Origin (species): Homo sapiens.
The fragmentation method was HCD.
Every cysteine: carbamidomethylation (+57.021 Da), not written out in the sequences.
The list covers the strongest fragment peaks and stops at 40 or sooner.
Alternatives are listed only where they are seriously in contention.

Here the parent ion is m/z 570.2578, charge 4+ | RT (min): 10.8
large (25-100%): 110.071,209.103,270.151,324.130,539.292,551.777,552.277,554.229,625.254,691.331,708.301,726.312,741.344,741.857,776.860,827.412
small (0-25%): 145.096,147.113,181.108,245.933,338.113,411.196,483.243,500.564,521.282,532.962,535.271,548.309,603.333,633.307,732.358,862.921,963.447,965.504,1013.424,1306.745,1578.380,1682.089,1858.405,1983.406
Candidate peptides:
1. AHDTEATATDYHTTSHPGTHK | 0.99
Modified residues: none
Chemical formula: C95H140N30O36
Monoisotopic mass: 2277.0047 Da
Share of listed intensity explained: 67%
Protein: Band 3 anion transport protein (SLC4A1, P02730)
What each peak is: 147.113 (y1+ +K), 539.292 (y5+), 270.151 (y5++), 483.243 (y9++), 551.777 (y10++ +H), 633.307 (y11++ +Y), 741.344 (y13++ +TD), 776.860 (y14++ +A), 209.103 (b2+ +AH), 324.130 (b3+ +D), 554.229 (b5+ +TE), 625.254 (b6+ +A), 726.312 (b7+ +T), 1013.424 (b10+ +ATD), 521.282 (y5-H2O+), 708.301 (b7-H2O+), 181.108 (a2+), 110.071 (Imm-H), 552.277 (y10++ isotope)